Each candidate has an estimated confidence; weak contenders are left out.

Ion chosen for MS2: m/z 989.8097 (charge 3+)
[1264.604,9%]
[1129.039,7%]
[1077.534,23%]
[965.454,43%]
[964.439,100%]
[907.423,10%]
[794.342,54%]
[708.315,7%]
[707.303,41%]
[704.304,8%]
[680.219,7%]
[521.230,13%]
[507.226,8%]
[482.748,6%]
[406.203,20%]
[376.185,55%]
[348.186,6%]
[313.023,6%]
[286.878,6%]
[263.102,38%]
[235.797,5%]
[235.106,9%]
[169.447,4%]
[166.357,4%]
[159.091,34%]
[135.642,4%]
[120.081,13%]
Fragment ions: 964.439 (y9), 376.185 (b3), 794.342 (y7), 707.303 (y6), 263.102 (b2), 159.091 (imm(W)), 1077.534 (y10), 406.203 (y4), 120.081 (imm(F)), 521.230 (y5), 907.423 (y8), 235.106 (a2), 507.226 (b4), 704.304 (b6-18)
Peptide matches:
- DFLMSQPLLMFSFFWLGLSWDSSGR: 0.90
Modifications: none
Molecular formula: C141H199N31O36S2
Error: -2.1 ppm
Share of listed intensity explained: 79%
Bonds covered: 10 of 24
Residues whose order the peaks leave open: D1-F2, S5-W15, S22-R25

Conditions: Source organism: Homo sapiens. The enzyme used for digestion was trypsin. The fragments were produced by HCD.